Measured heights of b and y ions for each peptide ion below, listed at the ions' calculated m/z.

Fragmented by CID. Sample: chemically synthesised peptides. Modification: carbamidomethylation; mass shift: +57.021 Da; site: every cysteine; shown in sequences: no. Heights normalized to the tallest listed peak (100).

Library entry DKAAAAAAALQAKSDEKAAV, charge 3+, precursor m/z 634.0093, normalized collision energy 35
244.129 5 b2+
315.166 5 b3+
371.198 2 b9++
386.203 5 b4+
388.255 2 y4+
424.230 1 y8++
427.740 3 b10++
457.241 6 b5+
459.748 2 y9++
491.769 2 b11++
517.298 6 y5+
523.777 2 y10++
527.288 2 b12++
528.278 5 b6+
580.320 5 y11++
599.315 7 b7+
615.838 8 y12++
651.357 7 y13++
670.352 5 b8+
686.875 18 y14++
692.365 11 b15++
719.357 6 y7+
722.394 27 y15++
741.389 8 b9+
756.886 5 b16++
757.912 40 y16++
793.431 63 y17++
820.934 6 b17++
828.949 100 y18++
847.452 6 y8+
854.473 3 b10+
856.452 6 b18++
891.971 2 b19++
918.489 3 y9+
982.532 2 b11+
1046.548 2 y10+
1053.569 2 b12+
1159.632 1 y11+

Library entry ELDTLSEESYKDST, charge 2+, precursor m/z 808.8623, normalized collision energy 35
322.124 3 y3+
358.161 2 b3+
415.182 2 y7++
450.219 24 y4+
459.209 7 b4+
479.704 2 y8++
523.220 1 y9++
572.293 17 b5+
579.762 3 y10++
613.283 25 y5+
630.286 6 y11++
648.304 11 b11++
659.325 7 b6+
687.799 9 y12++
700.315 35 y6+
705.817 15 b12++
744.341 5 y13++
749.333 100 b13++
788.367 7 b7+
829.357 17 y7+
917.410 11 b8+
958.400 15 y8+
1004.442 10 b9+
1045.432 60 y9+
1158.516 9 y10+
1167.505 12 b10+
1259.564 8 y11+
1295.600 17 b11+
1374.591 10 y12+
1410.627 21 b12+
1497.659 3 b13+

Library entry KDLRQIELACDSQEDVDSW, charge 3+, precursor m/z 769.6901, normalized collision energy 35
292.129 8 y2+
377.732 4 b6++
407.156 3 y3+
442.253 10 b7++
498.795 11 b8++
534.314 21 b9++
614.329 13 b10++
621.251 2 y5+
671.843 12 b11++
715.359 4 b12++
750.294 3 y6+
754.457 3 b6+
779.388 5 b13++
843.909 15 b14++
878.353 1 y7+
901.423 16 b15++
950.957 70 b16++
965.385 2 y8+
1008.471 57 b17++
1051.987 100 b18++
1080.412 3 y9+
1240.442 5 y10+
1311.479 4 y11+
1424.563 2 y12+

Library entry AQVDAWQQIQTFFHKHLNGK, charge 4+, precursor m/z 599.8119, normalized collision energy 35
200.103 4 b2+
299.171 2 b3+
485.235 1 b5+
490.775 1 y8++
533.291 2 y13+++
568.320 1 y5+
614.833 2 y10++
638.004 5 y15+++
661.683 4 y16+++
671.315 2 b6+
678.862 8 y11++
700.025 30 y17+++
733.048 100 y18+++
735.404 7 y12++
799.373 8 b7+
863.463 4 y14++
927.432 1 b8+
956.502 1 y15++
992.021 1 y16++

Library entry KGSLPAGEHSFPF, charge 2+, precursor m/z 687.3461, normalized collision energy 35
263.139 43 y2+
386.240 5 b4+
410.207 9 y3+
410.685 1 y7++
439.230 4 b9++
482.746 6 b10++
483.293 3 b5+
554.330 4 b6+
556.280 18 b11++
604.807 13 b12++
611.351 1 b7+
623.299 3 y12++
634.298 4 y5+
740.394 5 b8+
820.362 2 y7+
877.453 10 b9+
891.400 18 y8+
964.485 13 b10+
988.452 13 y9+
1111.553 100 b11+
1245.590 4 y12+

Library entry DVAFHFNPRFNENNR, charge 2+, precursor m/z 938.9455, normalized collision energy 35
403.205 4 y3+
542.770 2 b9++
570.267 4 b5+
646.290 2 y5+
717.336 5 b6+
722.845 4 y11++
793.359 5 y6+
794.868 3 b13++
796.379 3 y12++
831.378 7 b7+
851.890 3 b14++
881.432 100 y14++
1046.513 3 y8+
1084.532 3 b9+
1231.601 1 b10+
1474.686 4 b12+
1702.772 2 b14+

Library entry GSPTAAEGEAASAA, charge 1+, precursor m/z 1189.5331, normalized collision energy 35
485.235 1 b6+
519.241 2 y6+
576.262 2 y7+
614.278 3 b7+
671.299 3 b8+
705.305 3 y8+
776.342 4 y9+
800.342 11 b9+
847.379 2 y10+
871.379 20 b10+
942.416 50 b11+
1029.448 48 b12+
1045.480 23 y12+
1100.485 100 b13+

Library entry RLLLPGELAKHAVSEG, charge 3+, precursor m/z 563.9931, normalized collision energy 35
205.082 2 y2+
292.114 8 y3+
383.277 2 b3+
390.242 5 b7++
391.182 3 y4+
399.709 5 y8++
446.784 6 b8++
456.251 9 y9++
462.219 3 y5+
482.303 7 b9++
496.361 27 b4+
520.772 3 y10++
546.350 17 b10++
549.283 6 y11++
597.809 3 y12++
599.278 4 y6+
614.880 3 b11++
650.435 16 b6+
654.351 2 y13++
699.933 100 b13++
727.373 6 y7+
743.449 32 b14++
767.435 1 y15++
779.477 22 b7+
798.410 8 y8+
807.970 2 b15++
892.561 3 b8+
911.495 3 y9+
963.599 5 b9+

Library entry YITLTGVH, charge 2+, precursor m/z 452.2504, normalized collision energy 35
277.155 36 b2+
312.167 6 y3+
378.202 8 b3+
413.214 9 y4+
491.286 2 b4+
526.298 8 y5+
592.334 3 b5+
627.346 100 y6+
740.430 1 y7+

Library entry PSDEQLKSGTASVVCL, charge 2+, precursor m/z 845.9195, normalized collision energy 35
292.133 39 y2+
300.119 7 b3+
391.201 24 y3+
429.162 11 b4+
490.269 5 y4+
511.271 1 y10++
522.254 1 b10++
557.220 16 b5+
557.772 6 b11++
577.301 9 y5+
601.288 5 b12++
648.339 5 y6+
650.823 12 b13++
670.304 56 b6+
696.364 3 y13++
700.357 21 b14++
749.386 6 y7+
753.877 3 y14++
780.372 62 b15++
797.393 2 y15++
798.399 45 b7+
806.408 8 y8+
885.431 10 b8+
893.440 20 y9+
942.453 9 b9+
1021.535 38 y10+
1043.500 17 b10+
1114.537 43 b11+
1134.619 18 y11+
1201.570 16 b12+
1262.677 9 y12+
1300.638 64 b13+
1391.720 6 y13+
1399.706 100 b14+
1506.747 2 y14+